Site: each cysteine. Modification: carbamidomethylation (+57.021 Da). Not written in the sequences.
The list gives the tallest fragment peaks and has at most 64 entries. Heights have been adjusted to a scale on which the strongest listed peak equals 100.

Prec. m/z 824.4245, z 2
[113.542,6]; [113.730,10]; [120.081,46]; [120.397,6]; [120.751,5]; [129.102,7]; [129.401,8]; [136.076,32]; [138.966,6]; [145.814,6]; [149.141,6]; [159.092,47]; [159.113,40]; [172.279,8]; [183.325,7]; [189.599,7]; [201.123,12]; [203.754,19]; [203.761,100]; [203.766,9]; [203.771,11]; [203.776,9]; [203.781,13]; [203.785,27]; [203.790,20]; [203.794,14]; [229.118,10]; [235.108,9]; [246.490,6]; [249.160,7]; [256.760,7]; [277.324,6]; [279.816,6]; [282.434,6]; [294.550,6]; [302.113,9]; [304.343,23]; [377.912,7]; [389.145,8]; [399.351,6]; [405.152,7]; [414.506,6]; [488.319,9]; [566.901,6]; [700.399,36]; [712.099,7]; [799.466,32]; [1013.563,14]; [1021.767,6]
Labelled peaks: 488.319 -> y4 | 700.399 -> y6 | 799.466 -> y7 | 1013.563 -> y9 | 302.113 -> b2 | 389.145 -> b3 | 120.081 -> Imm-F | 159.092 -> Imm-W
Proposed sequence: WDSFVDVVPDLISR
ID confidence: 90%
Mods: none
Monoisotopic mass: 1646.8304 Da
Error: +2.4 ppm
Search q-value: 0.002
Neutral mass: 1646.834 Da

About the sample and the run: Protein digestion was performed with trypsin. Instrument for these spectra: Q Exactive.